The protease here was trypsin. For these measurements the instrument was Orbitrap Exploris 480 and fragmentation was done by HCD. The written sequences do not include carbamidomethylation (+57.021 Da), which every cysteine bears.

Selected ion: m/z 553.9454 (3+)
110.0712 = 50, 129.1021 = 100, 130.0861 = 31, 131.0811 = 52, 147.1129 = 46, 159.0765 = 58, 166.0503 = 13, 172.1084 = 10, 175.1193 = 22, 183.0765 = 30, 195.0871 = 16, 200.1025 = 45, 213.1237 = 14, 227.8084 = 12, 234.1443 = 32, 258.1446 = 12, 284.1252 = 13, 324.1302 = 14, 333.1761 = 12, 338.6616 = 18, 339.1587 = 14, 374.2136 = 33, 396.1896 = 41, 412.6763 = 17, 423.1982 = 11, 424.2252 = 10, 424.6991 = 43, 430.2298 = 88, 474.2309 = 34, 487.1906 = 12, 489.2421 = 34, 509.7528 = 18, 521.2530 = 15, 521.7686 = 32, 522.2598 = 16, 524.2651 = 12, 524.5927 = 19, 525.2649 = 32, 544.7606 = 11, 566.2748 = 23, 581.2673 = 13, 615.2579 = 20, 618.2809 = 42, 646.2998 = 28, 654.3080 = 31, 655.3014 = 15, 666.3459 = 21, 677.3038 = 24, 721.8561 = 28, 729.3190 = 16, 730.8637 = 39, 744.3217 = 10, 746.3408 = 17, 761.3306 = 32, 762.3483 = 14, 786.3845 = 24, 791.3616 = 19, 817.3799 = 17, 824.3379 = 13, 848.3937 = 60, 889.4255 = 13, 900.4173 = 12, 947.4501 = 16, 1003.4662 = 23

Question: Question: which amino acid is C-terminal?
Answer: That is lysine (K).

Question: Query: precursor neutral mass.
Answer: 1658.814 Da, from (m/z − 1.00728) × 3.

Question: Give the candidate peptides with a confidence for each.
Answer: AQESLKNKDSEPGEK (99%)

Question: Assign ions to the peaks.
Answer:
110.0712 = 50 [unknown], 129.1021 = 100 [y1-H2O], 130.0861 = 31 [y1-NH3], 131.0811 = 52 [unknown], 147.1129 = 46 [y1], 159.0765 = 58 [unknown], 166.0503 = 13 [unknown], 172.1084 = 10 [a2], 175.1193 = 22 [unknown], 183.0765 = 30 [b2-NH3], 195.0871 = 16 [unknown], 200.1025 = 45 [b2], 213.1237 = 14 [unknown], 227.8084 = 12 [unknown], 234.1443 = 32 [unknown], 258.1446 = 12 [y2-H2O], 284.1252 = 13 [EPG internal], 324.1302 = 14 [unknown], 333.1761 = 12 [y3], 338.6616 = 18 [unknown], 339.1587 = 14 [unknown], 374.2136 = 33 [unknown], 396.1896 = 41 [unknown], 412.6763 = 17 [unknown], 423.1982 = 11 [unknown], 424.2252 = 10 [unknown], 424.6991 = 43 [unknown], 430.2298 = 88 [y4], 474.2309 = 34 [unknown], 487.1906 = 12 [unknown], 489.2421 = 34 [unknown], 509.7528 = 18 [unknown], 521.2530 = 15 [unknown], 521.7686 = 32 [unknown], 522.2598 = 16 [unknown], 524.2651 = 12 [unknown], 524.5927 = 19 [unknown], 525.2649 = 32 [unknown], 544.7606 = 11 [unknown], 566.2748 = 23 [unknown], 581.2673 = 13 [unknown], 615.2579 = 20 [unknown], 618.2809 = 42 [unknown], 646.2998 = 28 [y6], 654.3080 = 31 [unknown], 655.3014 = 15 [unknown], 666.3459 = 21 [y12^2], 677.3038 = 24 [unknown], 721.8561 = 28 [y13-H2O^2], 729.3190 = 16 [unknown], 730.8637 = 39 [y13^2], 744.3217 = 10 [unknown], 746.3408 = 17 [unknown], 761.3306 = 32 [y7], 762.3483 = 14 [unknown], 786.3845 = 24 [y14-NH3^2], 791.3616 = 19 [unknown], 817.3799 = 17 [unknown], 824.3379 = 13 [unknown], 848.3937 = 60 [unknown], 889.4255 = 13 [y8], 900.4173 = 12 [unknown], 947.4501 = 16 [unknown], 1003.4662 = 23 [y9]
Probable co-eluting peptide: QSVNHQM[Oxidation]AQEDAQR (3+, m/z 553.25): y1 175.1193, y3 374.2136, y4 489.2421, y5 618.2809, y6 746.3408, y7 817.3799